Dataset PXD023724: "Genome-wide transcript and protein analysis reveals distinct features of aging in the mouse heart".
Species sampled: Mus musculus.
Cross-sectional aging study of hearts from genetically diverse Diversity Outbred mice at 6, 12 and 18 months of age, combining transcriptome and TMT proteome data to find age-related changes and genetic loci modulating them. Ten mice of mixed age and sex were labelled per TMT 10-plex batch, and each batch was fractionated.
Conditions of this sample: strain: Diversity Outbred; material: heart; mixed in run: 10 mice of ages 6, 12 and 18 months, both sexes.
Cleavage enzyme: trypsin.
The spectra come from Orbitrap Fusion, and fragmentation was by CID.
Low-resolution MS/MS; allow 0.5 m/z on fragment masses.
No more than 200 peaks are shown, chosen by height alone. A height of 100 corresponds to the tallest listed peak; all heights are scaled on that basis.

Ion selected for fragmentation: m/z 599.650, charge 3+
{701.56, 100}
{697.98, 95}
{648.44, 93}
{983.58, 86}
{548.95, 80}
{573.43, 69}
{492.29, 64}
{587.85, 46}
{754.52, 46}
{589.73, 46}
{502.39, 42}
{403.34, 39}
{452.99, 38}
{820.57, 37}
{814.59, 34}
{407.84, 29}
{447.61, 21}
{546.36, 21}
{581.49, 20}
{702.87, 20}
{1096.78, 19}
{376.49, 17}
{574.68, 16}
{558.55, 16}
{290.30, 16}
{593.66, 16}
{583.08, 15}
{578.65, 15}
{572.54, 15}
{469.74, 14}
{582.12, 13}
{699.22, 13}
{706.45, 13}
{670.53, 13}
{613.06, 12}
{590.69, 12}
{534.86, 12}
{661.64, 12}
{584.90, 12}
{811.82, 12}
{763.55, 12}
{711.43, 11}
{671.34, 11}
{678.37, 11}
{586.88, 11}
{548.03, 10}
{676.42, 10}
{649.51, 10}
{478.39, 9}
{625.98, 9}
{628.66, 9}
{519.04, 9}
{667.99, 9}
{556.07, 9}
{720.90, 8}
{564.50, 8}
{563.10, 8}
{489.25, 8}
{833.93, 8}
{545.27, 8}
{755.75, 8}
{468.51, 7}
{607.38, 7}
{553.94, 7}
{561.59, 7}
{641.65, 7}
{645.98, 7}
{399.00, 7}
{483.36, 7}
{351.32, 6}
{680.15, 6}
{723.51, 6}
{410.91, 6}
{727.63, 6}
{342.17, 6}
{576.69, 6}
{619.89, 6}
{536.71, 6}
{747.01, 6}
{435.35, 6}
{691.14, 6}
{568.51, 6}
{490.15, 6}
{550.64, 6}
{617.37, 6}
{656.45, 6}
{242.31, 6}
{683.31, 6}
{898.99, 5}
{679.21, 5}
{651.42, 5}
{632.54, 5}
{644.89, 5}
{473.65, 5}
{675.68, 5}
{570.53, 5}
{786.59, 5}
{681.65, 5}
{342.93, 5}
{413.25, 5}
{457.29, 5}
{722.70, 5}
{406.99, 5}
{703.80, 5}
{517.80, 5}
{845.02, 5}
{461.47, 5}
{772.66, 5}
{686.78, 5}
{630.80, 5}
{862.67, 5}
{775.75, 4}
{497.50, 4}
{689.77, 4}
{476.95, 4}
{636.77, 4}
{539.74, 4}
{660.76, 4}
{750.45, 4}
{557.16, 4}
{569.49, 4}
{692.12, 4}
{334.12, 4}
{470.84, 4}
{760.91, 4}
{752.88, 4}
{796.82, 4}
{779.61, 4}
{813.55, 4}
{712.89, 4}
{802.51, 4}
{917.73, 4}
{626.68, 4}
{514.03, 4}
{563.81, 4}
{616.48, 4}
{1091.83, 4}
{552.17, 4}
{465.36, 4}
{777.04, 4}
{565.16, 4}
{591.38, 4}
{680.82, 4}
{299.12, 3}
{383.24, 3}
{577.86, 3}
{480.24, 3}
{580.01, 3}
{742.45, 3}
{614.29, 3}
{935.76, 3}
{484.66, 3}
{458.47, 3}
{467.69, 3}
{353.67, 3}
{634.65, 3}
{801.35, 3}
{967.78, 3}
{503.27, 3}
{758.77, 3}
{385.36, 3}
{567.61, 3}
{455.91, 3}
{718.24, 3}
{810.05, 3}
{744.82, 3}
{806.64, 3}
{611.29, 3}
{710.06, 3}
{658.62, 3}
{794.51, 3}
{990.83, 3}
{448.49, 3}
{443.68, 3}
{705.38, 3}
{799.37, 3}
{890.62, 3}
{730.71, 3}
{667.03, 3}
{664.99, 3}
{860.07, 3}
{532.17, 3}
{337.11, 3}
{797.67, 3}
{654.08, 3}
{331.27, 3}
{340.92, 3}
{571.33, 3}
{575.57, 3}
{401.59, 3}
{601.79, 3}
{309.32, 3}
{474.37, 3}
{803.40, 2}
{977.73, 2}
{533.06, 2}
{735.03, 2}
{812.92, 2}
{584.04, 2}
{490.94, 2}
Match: (+229.16)-DFN(+0.98)VGGYIQAVLDR (confidence 0.90)
Modified residues: a TMT 6/10/11-plex tag on the N-terminus and deamidation on N3
Elemental formula: C78[13C]4H126N19[15N]O25
Theoretical neutral mass: 1795.9308 Da
Bond coverage: 10 of 13
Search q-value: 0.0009
Stretches of unproven order: D1-N3, D13-R14
Peak annotations: y6 (701.56), b11^2+ (697.98), b10^2+ (648.44), b7 (983.58), b8^2+ (548.95), y5 (573.43), b2 or b7^2+ (492.29), b12^2+ (754.52), y4 (502.39), y3 (403.34), b6 (820.57), y7 (814.59), y7^2+ (407.84), y10^2+ (546.36), b8 (1096.78), y2 (290.30), b4 (706.45), b9^2+ (613.06), b5 (763.55), y8^2+ (489.25), b3 (607.38), y4 13C (503.27)